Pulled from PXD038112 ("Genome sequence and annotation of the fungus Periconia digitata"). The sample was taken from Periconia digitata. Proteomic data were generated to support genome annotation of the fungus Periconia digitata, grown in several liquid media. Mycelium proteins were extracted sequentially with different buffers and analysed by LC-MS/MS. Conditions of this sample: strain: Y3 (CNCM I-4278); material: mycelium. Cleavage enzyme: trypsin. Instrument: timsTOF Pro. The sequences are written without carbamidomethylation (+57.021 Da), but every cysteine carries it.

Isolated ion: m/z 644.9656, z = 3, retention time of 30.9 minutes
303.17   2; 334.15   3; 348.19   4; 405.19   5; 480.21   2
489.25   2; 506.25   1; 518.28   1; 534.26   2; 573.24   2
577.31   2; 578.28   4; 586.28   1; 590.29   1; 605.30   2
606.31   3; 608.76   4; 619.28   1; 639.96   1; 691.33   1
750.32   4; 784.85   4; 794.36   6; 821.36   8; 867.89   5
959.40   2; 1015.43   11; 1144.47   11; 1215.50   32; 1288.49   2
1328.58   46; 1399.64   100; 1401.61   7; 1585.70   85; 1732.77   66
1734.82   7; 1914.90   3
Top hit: SLFWALAEGHACEQSAR
Confidence: 0.99
PTMs: only the fixed ones
Precursor error: -10.3 ppm
Explained intensity: 86%
Protein match: ATP synthase subunit gamma (PDIGIT_LOCUS2127, A0A9W4U644)
Position in protein: 240-256
Peptide ends: one end was not made by the enzyme
Order taken from the database: S1-L2, G9-H10, E13-R17
Fragment matches:
mz,ion
334.15,int(FW)
348.19,b3
518.28,int(LFWA)
534.26,b4
577.31,a5
590.29,y5
605.30,b5
750.32,y6
784.85,y14-17(2+)
821.36,y7
1015.43,y9
1144.47,y10
1215.50,y11
1328.58,y12
1399.64,y13
1585.70,y14
1732.77,y15